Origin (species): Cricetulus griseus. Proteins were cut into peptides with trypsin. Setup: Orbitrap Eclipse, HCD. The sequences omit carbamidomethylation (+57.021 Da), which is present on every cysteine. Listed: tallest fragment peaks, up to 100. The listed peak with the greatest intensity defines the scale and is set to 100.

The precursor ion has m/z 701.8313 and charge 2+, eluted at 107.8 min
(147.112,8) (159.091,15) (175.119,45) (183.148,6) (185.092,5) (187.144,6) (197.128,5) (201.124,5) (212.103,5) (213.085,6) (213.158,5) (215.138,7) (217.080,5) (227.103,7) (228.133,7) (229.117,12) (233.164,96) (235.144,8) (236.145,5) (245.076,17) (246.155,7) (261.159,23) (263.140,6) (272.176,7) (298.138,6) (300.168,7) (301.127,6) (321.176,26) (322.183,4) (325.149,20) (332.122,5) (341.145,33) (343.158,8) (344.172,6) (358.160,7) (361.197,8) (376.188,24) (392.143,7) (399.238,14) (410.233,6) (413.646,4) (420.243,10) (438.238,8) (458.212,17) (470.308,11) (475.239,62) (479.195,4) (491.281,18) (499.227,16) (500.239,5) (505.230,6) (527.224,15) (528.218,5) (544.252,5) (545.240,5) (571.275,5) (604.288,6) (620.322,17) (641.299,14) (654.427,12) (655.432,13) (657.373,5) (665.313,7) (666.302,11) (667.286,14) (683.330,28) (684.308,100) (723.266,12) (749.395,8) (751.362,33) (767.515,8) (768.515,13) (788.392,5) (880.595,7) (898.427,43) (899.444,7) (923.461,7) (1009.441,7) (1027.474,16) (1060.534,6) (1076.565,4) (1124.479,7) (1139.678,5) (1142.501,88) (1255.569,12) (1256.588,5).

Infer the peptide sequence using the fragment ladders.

For the precursor at m/z 701.8313 in charge state 2+, the neutral mass is 1401.648 Da.

From a start of water plus a proton (19.018), the y ions read from the C-terminal end:
y1 147.112: +128.094 = K
y3 321.176: +174.064 = a gap consistent with S + S
y4 420.243: +99.067 = V
y5 491.281: +71.038 = A
y6 620.322: +129.041 = E
y7 751.362: +131.040 = M
y8 898.427: +147.065 = F
y9 1027.474: +129.047 = E
y10 1142.501: +115.027 = D
Last y -> MH+ (whole peptide): 260.15 = possibly F + L/I

Here is the b series, read from the N-terminus and starting from a proton (1.007):
b2 261.159: +260.152 = possibly F + L/I
b3 376.188: +115.029 = D
b4 505.230: +129.042 = E

From these steps alone: <260.152>DEFMEAV<174.064>K.

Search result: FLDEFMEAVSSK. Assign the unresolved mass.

FL accounts for the 260.152 gap (calc. 260.152).
SS accounts for the 174.064 gap (calc. 174.064).
Total: 1401.649 Da calculated, 1401.648 Da from the precursor.

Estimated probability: 0.99
Interpreted peaks: a2 (233.164) | y10 (1142.501) | y8 (898.427) | y7 (751.362) | y3 (321.176) | b3 (376.188) | b2 (261.159) | y5 (491.281) | y6 (620.322) | y9 (1027.474) | y4 (420.243) | y1 (147.112) | LDE internal (358.160) | y10-H2O (1124.479) | DEF internal (392.143) | b4 (505.230) | FMEA internal (479.195)
Likely co-fragmented peptide: VYEELLAIPVVR (2+), giving y1 (175.119) | b2 (263.140) | y4 (470.308) | y6 (654.427) | y7 (767.515) | y8 (880.595)